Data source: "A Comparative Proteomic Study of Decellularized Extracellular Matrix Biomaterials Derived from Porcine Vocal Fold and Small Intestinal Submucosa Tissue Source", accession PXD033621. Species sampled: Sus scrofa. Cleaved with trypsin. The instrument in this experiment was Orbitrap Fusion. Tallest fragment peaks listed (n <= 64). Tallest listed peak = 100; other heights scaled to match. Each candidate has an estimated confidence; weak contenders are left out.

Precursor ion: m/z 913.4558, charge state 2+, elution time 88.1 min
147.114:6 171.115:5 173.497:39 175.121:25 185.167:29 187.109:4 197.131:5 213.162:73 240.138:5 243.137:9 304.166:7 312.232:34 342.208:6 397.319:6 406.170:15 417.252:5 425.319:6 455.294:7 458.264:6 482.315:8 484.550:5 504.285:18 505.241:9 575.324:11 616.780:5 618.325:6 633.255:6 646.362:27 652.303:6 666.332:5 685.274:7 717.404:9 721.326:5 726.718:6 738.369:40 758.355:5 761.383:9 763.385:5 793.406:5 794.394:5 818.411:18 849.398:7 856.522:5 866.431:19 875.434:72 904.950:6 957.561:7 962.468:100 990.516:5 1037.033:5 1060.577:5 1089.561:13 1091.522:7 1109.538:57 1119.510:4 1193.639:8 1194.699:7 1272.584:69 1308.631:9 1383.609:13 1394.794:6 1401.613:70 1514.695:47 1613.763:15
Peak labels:
- y(1) +R, 175.12
- y(2) +E, 304.17
- y(3) +L, 417.25
- y(4) +S, 504.29
- y(5) +A, 575.32
- y(6) +A, 646.36
- y(7) +D, 761.38
- y(8) +G, 818.41
- y(9) +G, 875.43
- y(10) +S, 962.47
- y(11) +F, 1109.54
- y(13) +EM(+31.99), 1401.61
- y(14) +L, 1514.70
- y(15) +V, 1613.76
- b(2) +VL, 213.16
- b(3) +V, 312.23
- b(4) +L, 425.32
- y(11)-H2O, 1091.52
- y(13)-H2O, 1383.61
- b(9)-H2O, 990.52
- a(2), 185.17
- precursor-NH3++, 904.95
- internal LE, 243.14
- internal VLE, 342.21
- internal LEM(+31.99), 406.17
- internal LVLE, 455.29
- internal VLEM(+31.99), 505.24
Putative peptide: VLVLEM(+31.99)FSGGDAASLER, 0.90
Modifications: dioxidation on M6; Share of listed intensity explained: 66%; Cleavages seen: 14 of 16; Measured neutral mass: 1824.897 Da